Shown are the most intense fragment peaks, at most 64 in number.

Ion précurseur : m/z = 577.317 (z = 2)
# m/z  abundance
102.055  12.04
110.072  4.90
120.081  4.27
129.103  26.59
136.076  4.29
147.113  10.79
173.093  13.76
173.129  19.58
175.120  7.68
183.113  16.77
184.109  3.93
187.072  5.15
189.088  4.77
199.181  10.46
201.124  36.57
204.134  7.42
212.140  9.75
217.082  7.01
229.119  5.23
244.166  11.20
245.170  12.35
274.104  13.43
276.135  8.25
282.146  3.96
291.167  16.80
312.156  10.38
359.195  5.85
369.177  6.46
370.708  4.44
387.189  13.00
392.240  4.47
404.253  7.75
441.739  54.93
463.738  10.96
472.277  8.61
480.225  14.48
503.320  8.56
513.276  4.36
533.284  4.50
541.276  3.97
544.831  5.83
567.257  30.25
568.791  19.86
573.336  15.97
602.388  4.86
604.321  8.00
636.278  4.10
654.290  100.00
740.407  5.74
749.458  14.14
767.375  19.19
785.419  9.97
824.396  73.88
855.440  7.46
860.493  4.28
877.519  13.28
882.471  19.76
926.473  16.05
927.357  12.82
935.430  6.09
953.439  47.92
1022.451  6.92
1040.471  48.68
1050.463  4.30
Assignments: b2 (173.09) | y1 (175.12) | a3 (244.17) | y8(2+) (441.74) | y5 (573.34) | y7 (785.42) | y8 (882.47)
First choice: TAVPPDPSITR, very high, 99%
Formula: C50H84N14O17 | Bonds covered: 5 of 10 | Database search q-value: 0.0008 | Source protein: histidine kinase (DVU_3022, Q726T4) | Location: 864-874 | Observed mass: 1152.619 Da
Probable co-eluting peptide: LSEGLSSSMSR, charge 2, m/z 577.28; its peaks: b2 (201.12) | b4 (387.19) | y4 (480.23) | y5 (567.26) | y6 (654.29) | y7 (767.38) | y8 (824.40) | y9 (953.44) | y10 (1040.47)

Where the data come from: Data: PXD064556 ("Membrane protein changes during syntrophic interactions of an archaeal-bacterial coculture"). The study covers Nitratidesulfovibrio vulgaris str. Hildenborough and Methanococcus maripaludis S2. Conditions of this sample: material: whole cells; medium: CCMA medium, anaerobic, 37 °C; time: stationary phase. Peptides were generated by digestion with trypsin. Peptides were fragmented with HCD and the spectra were recorded on Orbitrap Exploris 480.